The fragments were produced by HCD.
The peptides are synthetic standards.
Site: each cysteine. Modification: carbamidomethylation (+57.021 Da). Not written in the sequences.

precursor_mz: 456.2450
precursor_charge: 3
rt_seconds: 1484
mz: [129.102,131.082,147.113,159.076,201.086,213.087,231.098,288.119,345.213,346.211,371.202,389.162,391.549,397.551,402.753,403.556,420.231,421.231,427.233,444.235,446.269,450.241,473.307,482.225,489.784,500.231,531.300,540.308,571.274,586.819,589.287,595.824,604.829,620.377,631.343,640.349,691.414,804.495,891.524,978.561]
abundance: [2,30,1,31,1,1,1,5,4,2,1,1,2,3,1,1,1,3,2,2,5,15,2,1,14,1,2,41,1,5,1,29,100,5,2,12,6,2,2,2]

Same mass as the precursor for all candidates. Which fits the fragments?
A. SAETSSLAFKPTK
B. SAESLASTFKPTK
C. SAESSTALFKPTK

Candidate A, SAETSSLAFKPTK.

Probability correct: 99%
Peak annotations:
129.102  y1-H2O
131.082  a2
147.113  y1
159.076  b2
201.086  internal-AE
213.087  internal-ET-H2O
231.098  internal-ET
288.119  b3
345.213  y3
346.211  y6++
389.162  b4
402.753  y7++
403.556  y11+++
427.233  y12+++
446.269  y8++
450.241  parent-H2O+++
473.307  y4
489.784  y9++
531.300  y10-H2O++
540.308  y10++
595.824  y11-H2O++
604.829  y11++
620.377  y5
631.343  y12-H2O++
640.349  y12++
691.414  y6
804.495  y7
891.524  y8
978.561  y9